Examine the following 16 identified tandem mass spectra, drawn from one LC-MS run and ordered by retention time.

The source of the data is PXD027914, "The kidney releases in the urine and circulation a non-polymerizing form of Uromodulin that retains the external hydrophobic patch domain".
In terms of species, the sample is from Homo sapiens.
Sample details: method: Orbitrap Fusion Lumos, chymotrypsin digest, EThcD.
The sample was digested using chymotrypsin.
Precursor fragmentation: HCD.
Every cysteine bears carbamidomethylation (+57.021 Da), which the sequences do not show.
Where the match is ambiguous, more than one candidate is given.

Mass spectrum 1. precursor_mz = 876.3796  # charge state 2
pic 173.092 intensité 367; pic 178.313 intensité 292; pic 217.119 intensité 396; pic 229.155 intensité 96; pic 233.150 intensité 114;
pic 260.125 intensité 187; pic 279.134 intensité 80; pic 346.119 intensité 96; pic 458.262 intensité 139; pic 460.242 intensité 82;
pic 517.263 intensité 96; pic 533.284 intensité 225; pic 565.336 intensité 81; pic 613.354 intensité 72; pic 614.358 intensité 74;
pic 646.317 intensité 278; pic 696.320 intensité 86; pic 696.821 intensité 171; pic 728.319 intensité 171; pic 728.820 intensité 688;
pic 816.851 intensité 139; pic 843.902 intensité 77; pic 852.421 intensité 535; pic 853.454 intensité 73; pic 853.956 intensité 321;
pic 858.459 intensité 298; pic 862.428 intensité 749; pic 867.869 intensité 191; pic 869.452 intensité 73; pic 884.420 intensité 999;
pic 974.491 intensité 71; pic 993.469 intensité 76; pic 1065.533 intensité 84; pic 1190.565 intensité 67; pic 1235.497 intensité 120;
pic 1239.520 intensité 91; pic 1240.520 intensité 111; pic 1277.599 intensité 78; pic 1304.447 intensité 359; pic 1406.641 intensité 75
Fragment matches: 517.263 y5; 974.491 y9; 1190.565 y11 +TD; 1277.599 y12 +S; 1406.641 y13 +E; 346.119 b3 +CGQ; 1235.497 b11; 816.851 b15^2; 867.869 p-NH3^2
Leading candidate: CGQESTDTERAPGKDT (90%)

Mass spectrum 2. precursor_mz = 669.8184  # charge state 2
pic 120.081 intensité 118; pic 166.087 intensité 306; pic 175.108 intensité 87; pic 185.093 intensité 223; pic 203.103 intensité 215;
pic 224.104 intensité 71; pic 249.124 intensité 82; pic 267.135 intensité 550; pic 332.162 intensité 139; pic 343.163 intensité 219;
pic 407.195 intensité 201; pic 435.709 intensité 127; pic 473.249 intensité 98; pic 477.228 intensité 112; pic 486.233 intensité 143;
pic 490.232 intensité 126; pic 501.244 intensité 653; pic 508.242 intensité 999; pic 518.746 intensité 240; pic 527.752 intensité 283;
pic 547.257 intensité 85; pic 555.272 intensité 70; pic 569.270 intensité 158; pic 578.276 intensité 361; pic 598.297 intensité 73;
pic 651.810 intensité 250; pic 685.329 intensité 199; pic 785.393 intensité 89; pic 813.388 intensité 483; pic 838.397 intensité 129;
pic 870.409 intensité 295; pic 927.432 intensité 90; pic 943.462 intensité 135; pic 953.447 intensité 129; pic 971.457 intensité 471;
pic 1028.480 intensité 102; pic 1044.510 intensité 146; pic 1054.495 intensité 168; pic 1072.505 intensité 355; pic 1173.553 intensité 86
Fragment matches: 166.087 y1 +F; 267.135 y2 +T; 838.397 y8; 501.244 b4; 598.297 b5 +P; 685.329 b6 +S; 813.388 b7 +Q; 407.195 b7^2; 870.409 b8 +G; 435.709 b8^2; 971.457 b9 +T; 486.233 b9^2; 1072.505 b10 +T; 1173.553 b11 +T; 249.124 y2-H2O; 508.242 y5-H2O; 953.447 b9-H2O; 477.228 b9-H2O^2; 1054.495 b10-H2O; 527.752 b10-H2O^2; 578.276 b11-H2O^2; 473.249 a4; 785.393 a7; 943.462 a9; 1044.510 a10; 175.108 internal TT-CO; 185.093 internal PS; 203.103 internal TT; 120.081 imm F
Leading candidate: SRQEPSQGTTTF (99%)

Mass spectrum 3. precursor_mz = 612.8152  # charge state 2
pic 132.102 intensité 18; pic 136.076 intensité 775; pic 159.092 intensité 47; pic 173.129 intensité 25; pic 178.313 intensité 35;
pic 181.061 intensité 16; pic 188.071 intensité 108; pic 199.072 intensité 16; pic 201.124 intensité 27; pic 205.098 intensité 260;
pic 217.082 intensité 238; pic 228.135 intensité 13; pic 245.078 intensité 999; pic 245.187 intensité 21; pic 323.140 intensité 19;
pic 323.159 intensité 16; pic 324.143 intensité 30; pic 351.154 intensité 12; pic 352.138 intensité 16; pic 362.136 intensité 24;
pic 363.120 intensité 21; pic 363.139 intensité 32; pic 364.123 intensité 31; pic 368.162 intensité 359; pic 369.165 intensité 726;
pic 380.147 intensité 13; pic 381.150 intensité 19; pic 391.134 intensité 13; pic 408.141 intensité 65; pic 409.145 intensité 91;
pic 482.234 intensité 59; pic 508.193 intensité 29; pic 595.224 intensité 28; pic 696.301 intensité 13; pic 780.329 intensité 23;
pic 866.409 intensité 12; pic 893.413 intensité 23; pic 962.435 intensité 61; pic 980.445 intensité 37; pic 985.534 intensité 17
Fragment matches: 132.102 y1 +L; 245.187 y2 +L; 228.135 b2 +VQ; 780.329 b7; 893.413 b8 +I; 980.445 b9 +S; 962.435 b9-H2O
Leading candidate: VQDGHQDISLL (85%)

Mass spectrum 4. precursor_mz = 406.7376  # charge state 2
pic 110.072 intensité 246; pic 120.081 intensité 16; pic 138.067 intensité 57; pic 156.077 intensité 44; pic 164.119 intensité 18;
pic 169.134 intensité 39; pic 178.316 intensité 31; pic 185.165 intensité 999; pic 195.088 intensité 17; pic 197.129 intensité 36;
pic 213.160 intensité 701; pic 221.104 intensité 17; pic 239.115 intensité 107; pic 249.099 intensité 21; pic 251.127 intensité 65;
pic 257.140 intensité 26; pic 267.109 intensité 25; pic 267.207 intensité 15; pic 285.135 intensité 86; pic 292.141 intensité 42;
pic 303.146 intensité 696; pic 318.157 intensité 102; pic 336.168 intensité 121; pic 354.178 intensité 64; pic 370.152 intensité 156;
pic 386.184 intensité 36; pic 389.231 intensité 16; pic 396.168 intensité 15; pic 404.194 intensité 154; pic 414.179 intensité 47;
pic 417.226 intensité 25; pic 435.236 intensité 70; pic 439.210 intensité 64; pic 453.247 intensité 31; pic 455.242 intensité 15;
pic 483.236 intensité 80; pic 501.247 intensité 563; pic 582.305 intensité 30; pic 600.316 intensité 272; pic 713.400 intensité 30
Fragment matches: 303.146 y2 +HF; 404.194 y3 +T; 501.247 y4 +P; 251.127 y4^2; 600.316 y5 +V; 713.400 y6 +L; 213.160 b2 +VL; 285.135 y2-H2O; 386.184 y3-H2O; 483.236 y4-H2O; 582.305 y5-H2O; 185.165 a2; 169.134 internal VP-CO; 197.129 internal VP; 221.104 internal TH-H2O; 239.115 internal TH; 318.157 internal PTH-H2O; 336.168 internal PTH; 435.236 internal VPTH; 110.072 imm H; 120.081 imm F
Leading candidate: VLVPTHF (99%)

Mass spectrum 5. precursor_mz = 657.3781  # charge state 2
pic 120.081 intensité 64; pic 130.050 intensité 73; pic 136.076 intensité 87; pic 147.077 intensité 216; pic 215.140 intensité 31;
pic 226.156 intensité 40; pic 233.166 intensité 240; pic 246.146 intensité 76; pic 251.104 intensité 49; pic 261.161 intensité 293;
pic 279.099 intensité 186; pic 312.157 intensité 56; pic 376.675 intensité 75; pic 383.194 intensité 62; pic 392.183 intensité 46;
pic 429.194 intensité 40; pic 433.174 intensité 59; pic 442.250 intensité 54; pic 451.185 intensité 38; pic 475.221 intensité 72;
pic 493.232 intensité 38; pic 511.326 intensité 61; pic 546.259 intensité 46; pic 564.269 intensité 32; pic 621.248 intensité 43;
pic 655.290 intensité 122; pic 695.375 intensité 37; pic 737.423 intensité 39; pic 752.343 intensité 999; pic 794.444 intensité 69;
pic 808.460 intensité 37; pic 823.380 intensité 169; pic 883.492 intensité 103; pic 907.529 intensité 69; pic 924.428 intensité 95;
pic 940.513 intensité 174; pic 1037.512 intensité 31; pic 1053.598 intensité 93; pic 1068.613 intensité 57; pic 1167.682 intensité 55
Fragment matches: 147.077 y1 +Q; 246.146 y2 +V; 883.492 y8; 442.250 y8^2; 940.513 y9 +G; 1053.598 y10 +L; 261.161 b2 +IF; 1068.613 b10; 1167.682 b11 +V; 130.050 y1-NH3; 233.166 a2; 511.326 internal PKSVV; 120.081 imm F
Leading candidate: IFLGPEPKSVVQ (90%)

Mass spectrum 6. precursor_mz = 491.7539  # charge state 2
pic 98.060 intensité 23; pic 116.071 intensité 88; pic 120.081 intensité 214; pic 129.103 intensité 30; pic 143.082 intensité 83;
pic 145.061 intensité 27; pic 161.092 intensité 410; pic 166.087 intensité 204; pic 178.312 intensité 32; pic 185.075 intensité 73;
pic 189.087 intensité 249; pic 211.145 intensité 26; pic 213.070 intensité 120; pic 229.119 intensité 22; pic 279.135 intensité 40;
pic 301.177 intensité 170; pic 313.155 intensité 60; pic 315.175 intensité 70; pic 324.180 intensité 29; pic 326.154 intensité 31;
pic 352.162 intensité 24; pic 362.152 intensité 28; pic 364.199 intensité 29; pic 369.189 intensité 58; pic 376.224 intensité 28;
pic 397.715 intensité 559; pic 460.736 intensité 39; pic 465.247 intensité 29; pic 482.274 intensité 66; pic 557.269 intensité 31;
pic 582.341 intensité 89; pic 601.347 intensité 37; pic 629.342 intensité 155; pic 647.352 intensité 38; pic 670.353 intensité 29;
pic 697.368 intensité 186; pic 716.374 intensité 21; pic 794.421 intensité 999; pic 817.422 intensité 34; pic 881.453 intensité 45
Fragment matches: 166.087 y1 +F; 313.155 y2 +F; 582.341 y4 +RI; 697.368 y5 +D; 794.421 y6 +P; 397.715 y6^2; 881.453 y7 +S; 189.087 b2 +TS; 557.269 b5 +PDR; 279.135 b5^2; 670.353 b6 +I; 817.422 b7 +F; 161.092 a2; 369.189 internal PDR; 482.274 internal PDRI; 629.342 internal PDRIF; 120.081 imm F
Leading candidate: TSPDRIFF (99%)

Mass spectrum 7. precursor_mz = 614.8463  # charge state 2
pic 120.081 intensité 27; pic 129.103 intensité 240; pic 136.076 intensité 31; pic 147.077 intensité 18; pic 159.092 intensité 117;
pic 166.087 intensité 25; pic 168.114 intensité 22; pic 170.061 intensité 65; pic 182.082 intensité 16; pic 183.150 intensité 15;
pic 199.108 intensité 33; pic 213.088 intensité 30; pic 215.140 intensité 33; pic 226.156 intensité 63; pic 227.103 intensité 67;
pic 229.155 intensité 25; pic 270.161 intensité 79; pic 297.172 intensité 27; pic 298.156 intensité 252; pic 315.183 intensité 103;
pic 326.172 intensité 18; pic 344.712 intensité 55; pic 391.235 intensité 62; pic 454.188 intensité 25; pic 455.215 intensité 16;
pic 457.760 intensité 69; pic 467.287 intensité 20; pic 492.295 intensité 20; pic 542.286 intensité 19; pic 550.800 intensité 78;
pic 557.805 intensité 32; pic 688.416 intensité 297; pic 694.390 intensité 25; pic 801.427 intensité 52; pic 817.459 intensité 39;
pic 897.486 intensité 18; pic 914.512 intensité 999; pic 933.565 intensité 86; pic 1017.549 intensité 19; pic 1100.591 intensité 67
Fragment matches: 492.295 y4; 688.416 y6 +PV; 344.712 y6^2; 817.459 y7 +E; 914.512 y8 +P; 457.760 y8^2; 1100.591 y9 +W; 550.800 y9^2; 315.183 b2 +KW; 897.486 y8-NH3; 542.286 y9-NH3^2; 297.172 b2-H2O; 298.156 b2-NH3; 199.108 internal PE-CO; 227.103 internal PE; 326.172 internal EPV; 120.081 imm F; 159.092 imm W
Leading candidate: KWPEPVFGRL (99%)

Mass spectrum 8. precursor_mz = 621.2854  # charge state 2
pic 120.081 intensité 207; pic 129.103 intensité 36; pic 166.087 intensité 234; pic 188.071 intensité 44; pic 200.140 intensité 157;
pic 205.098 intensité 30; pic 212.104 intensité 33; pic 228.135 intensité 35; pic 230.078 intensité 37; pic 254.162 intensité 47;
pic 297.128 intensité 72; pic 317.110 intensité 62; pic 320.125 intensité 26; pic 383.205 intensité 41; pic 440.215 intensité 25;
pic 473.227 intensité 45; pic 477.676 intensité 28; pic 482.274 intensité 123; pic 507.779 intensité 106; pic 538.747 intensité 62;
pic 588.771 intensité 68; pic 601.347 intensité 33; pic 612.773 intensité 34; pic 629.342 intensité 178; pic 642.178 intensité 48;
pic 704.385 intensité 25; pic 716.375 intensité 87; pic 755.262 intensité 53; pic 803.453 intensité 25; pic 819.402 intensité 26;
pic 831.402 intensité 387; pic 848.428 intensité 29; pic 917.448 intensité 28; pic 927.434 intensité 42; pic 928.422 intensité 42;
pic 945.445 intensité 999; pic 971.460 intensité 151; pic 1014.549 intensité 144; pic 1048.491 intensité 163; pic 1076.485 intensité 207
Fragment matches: 166.087 y1 +F; 297.128 y2 +M; 254.162 b2 +RP; 383.205 b3 +E; 482.274 b4 +V; 629.342 b5 +F; 716.375 b6 +S; 831.402 b7 +D; 945.445 b8 +N; 473.227 b8^2; 1076.485 b9 +M; 538.747 b9^2; 927.434 b8-H2O; 928.422 b8-NH3; 601.347 a5; 917.448 a8; 1048.491 a9; 612.773 p-NH3^2; 230.078 internal DN; 317.110 internal SDN; 120.081 imm F
Leading candidate: RPEVFSDNMF (99%)

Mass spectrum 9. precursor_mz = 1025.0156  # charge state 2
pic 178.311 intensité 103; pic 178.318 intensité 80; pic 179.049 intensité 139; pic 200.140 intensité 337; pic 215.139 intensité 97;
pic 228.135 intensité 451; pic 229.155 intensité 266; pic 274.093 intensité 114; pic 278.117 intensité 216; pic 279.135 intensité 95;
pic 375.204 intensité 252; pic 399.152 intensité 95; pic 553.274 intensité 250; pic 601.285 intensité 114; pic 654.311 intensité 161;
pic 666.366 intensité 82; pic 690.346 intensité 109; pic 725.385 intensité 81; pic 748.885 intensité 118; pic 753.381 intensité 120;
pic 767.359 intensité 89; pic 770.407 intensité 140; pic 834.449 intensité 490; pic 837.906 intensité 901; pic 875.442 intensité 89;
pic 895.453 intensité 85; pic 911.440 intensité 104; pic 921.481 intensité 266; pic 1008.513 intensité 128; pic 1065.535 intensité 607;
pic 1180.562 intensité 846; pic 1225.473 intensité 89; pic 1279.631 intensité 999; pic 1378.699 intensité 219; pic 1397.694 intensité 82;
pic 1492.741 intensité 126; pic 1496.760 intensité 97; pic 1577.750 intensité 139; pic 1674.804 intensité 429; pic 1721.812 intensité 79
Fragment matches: 553.274 y4; 834.449 y7 +PAI; 921.481 y8 +S; 1008.513 y9 +S; 1065.535 y10 +G; 1180.562 y11 +N[+0.9840]; 1279.631 y12 +V; 1378.699 y13 +V; 1492.741 y14 +N; 1721.812 y16 +DN; 215.139 b2 +LT; 770.407 b7; 1496.760 b15; 654.311 b6-NH3; 753.381 b7-NH3
Leading candidate: LTLDNNVVN[+0.9840]GSSPAIRTNY (99%)

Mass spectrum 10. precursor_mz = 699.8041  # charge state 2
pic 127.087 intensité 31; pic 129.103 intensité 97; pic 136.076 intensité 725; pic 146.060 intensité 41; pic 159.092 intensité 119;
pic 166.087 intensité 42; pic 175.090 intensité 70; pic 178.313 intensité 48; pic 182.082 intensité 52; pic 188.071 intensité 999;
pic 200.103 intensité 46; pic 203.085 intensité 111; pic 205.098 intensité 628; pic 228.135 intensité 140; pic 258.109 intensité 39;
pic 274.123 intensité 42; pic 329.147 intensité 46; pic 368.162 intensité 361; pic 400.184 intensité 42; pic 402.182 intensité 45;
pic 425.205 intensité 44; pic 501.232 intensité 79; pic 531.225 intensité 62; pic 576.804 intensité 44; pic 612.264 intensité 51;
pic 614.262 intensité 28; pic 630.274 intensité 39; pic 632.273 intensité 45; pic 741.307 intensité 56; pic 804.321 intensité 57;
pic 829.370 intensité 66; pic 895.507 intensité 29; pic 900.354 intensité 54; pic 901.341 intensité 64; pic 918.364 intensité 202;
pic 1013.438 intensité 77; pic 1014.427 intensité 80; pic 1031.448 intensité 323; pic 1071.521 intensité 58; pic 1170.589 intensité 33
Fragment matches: 205.098 y1 +W; 368.162 y2 +Y; 203.085 b2 +AM; 274.123 b3 +A; 402.182 b4 +Q; 531.225 b5 +E; 632.273 b6 +T; 804.321 b8 +GD; 918.364 b9 +N; 1031.448 b10 +L; 614.262 b6-H2O; 900.354 b9-H2O; 901.341 b9-NH3; 1013.438 b10-H2O; 1014.427 b10-NH3; 175.090 a2; 200.103 internal AQ; 228.135 internal NL; 258.109 internal QE; 329.147 internal AQE; 400.184 internal GDNL; 136.076 imm Y; 159.092 imm W
Leading candidate: AMAQETGDNLYW (99%)

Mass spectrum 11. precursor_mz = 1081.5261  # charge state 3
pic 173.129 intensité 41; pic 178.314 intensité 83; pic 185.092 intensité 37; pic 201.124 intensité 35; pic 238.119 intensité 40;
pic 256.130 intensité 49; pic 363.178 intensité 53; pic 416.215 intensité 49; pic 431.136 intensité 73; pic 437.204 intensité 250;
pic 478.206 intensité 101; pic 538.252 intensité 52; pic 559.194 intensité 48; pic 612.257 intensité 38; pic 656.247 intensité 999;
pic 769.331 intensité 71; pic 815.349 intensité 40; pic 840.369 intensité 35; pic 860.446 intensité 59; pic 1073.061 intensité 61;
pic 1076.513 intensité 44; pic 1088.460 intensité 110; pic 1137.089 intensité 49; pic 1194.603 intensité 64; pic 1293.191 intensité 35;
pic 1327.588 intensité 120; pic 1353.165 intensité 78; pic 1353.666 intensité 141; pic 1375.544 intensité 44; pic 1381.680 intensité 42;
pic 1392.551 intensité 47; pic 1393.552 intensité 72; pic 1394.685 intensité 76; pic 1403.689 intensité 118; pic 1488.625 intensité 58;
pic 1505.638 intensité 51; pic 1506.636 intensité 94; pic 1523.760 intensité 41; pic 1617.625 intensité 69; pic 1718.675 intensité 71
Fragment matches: 437.204 y4; 538.252 y5 +T; 201.124 b2 +TV; 1523.760 b15; 860.446 b17^2 +PV; 1073.061 b21^2; 1137.089 b22^2 +Q; 1194.603 b23^2 +N[+0.9840]; 1353.165 b26^2 +STE; 1403.689 b27^2 +T; 1394.685 b27-H2O^2; 173.129 a2; 238.119 internal PSA-H2O; 256.130 internal PSA; 363.178 internal AGHP; 1353.666 b26^2 13C
Leading candidate: TVGFPGVRVTDEAGHPVPSQIQN[+0.9840]STETPSAY (85%)

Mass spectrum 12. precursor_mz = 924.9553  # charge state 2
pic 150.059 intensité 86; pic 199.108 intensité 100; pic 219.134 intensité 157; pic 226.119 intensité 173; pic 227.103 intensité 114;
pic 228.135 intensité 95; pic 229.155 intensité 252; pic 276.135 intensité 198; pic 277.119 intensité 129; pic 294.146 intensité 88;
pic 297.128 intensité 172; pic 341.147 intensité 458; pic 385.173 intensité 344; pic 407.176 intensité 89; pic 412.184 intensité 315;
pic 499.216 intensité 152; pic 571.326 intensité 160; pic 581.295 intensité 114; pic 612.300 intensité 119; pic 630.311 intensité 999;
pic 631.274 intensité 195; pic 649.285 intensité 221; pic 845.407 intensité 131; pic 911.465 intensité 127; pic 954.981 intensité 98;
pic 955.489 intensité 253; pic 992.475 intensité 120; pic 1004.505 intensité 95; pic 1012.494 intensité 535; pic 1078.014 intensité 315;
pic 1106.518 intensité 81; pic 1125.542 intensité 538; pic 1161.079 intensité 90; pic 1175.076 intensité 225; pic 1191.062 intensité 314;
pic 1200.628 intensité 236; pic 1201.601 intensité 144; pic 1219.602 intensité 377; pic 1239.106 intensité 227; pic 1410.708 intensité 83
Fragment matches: 219.134 y2 +SL; 630.311 y6; 1004.505 y10; 1200.628 y12 +PV; 649.285 b6; 845.407 b8 +PV; 992.475 b9 +F; 1106.518 b11 +GG; 1219.602 b12 +L; 612.300 y6-H2O; 631.274 b6-H2O; 1201.601 b12-H2O; 228.135 internal GGL; 341.147 internal PQN[+0.9840]; 385.173 internal PTGE; 412.184 internal PQN[+0.9840]A; 499.216 internal PQN[+0.9840]AS; 571.326 internal PVFGGL; 581.295 internal PTGEPV
Leading candidate: YTPTGEPVFGGLPQN[+0.9840]ASL (85%) or YTPTGEPVFGGLPQ[+0.9840]NASL (5%)

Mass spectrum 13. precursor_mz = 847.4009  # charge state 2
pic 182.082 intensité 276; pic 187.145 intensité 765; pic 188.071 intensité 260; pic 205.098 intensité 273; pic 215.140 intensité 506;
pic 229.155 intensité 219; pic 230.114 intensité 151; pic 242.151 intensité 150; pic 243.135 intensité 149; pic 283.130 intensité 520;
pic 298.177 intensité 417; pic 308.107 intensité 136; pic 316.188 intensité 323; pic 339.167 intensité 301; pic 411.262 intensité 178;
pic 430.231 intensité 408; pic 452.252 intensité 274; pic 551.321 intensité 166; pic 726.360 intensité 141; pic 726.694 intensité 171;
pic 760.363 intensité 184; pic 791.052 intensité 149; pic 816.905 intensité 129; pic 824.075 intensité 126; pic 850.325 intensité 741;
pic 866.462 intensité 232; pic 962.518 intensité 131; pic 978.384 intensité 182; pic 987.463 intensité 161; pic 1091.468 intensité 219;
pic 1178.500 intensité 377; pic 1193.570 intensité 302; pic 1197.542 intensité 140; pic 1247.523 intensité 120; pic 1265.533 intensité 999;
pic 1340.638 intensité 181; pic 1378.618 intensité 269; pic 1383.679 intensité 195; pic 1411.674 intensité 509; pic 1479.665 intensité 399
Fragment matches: 182.082 y1 +Y; 283.130 y2 +T; 850.325 y7; 978.384 y8 +Q; 1091.468 y9 +L; 1178.500 y10 +S; 1265.533 y11 +S; 1378.618 y12 +I; 1479.665 y13 +T; 215.140 b2 +TL; 316.188 b3 +T; 1193.570 b11; 1340.638 b12 +F; 1411.674 b13 +A; 1247.523 y11-H2O; 298.177 b3-H2O; 411.262 b4-H2O; 187.145 a2; 1383.679 a13; 242.151 internal LQ
Leading candidate: TLTISSLQPDDFATY with a sodium ion in place of a proton (+21.982 Da) (unlocalised) (90%)

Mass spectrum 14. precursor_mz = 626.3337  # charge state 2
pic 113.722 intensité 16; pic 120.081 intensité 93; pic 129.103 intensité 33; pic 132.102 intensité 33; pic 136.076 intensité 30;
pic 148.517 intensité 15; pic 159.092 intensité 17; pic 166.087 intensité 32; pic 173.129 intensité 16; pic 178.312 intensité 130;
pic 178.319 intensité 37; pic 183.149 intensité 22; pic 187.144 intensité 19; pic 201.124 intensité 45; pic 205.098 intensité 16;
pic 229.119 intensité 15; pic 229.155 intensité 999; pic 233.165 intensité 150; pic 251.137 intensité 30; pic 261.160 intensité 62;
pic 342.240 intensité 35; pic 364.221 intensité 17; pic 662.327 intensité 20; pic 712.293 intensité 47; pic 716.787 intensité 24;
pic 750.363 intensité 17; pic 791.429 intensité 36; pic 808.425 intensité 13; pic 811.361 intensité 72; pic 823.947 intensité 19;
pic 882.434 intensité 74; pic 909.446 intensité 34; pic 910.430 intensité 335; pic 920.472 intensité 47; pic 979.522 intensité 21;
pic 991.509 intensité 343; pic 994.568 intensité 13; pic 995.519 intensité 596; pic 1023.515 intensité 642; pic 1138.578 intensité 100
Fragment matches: 132.102 y1 +L; 229.155 y2 +P; 342.240 y3 +I; 791.429 y7; 920.472 y8 +E; 991.509 y9 +A; 1138.578 y10 +F; 261.160 b2 +IF; 712.293 b6; 811.361 b7 +V; 910.430 b8 +V; 1023.515 b9 +I; 233.165 a2; 882.434 a8; 995.519 a9; 120.081 imm F
Leading candidate: IFAENDVVIPL + a sodium ion in place of a proton (+21.982 Da) (site open) (90%)

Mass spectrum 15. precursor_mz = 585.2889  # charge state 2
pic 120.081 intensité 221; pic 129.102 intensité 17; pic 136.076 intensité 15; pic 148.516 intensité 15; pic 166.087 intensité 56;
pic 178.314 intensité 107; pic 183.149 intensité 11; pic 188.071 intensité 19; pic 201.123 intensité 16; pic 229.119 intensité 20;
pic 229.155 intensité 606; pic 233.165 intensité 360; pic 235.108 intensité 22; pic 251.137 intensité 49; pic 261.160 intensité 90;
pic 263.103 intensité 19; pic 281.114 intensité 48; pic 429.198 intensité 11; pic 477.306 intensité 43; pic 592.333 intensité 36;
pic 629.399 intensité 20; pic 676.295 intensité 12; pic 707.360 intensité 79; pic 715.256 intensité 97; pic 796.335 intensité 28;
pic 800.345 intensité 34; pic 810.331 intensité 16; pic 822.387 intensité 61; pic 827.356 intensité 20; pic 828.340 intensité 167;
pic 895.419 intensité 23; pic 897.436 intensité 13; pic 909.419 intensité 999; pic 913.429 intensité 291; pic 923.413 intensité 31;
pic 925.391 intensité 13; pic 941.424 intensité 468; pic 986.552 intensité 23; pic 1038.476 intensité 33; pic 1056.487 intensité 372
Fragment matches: 229.155 y2 +PL; 592.333 y5 +D[+21.9819]LL; 707.360 y6 +D; 822.387 y7 +D; 909.419 y8 +S; 1056.487 y9 +F; 261.160 b2 +IF; 715.256 b6; 828.340 b7 +L; 941.424 b8 +L; 1038.476 b9 +P; 810.331 b7-H2O; 923.413 b8-H2O; 233.165 a2; 800.345 a7; 913.429 a8; 235.108 internal FS; 120.081 imm F
Leading candidate: IFSDDDLLPL with a sodium ion in place of a proton (+21.982 Da); the site is not settled (90%)

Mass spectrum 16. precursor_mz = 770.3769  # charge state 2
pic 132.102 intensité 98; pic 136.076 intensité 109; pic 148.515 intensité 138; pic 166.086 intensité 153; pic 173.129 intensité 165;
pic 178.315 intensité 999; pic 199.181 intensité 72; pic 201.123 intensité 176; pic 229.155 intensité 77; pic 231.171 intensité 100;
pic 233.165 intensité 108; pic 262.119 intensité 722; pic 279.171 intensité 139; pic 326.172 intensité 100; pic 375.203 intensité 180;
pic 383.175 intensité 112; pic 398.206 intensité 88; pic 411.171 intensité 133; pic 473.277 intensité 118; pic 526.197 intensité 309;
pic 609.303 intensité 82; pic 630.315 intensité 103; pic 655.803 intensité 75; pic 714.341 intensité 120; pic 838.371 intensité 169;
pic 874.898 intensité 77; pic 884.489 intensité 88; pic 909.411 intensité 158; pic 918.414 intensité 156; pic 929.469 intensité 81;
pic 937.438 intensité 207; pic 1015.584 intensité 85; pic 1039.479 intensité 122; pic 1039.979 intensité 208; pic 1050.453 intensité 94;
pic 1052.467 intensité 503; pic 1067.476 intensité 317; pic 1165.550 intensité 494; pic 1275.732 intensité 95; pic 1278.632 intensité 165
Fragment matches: 166.086 y1 +F; 279.171 y2 +I; 473.277 y4 +PP; 838.371 y7 +ND[+21.9819]N; 937.438 y8 +V; 1052.467 y9 +D; 1165.550 y10 +L; 1278.632 y11 +I; 262.119 b2 +FN; 375.203 b3 +I; 1067.476 b9; 1050.453 b9-NH3; 1039.479 a9
Leading candidate: FNILDVNDNPPIF plus a sodium ion in place of a proton (+21.982 Da), site not determined (90%)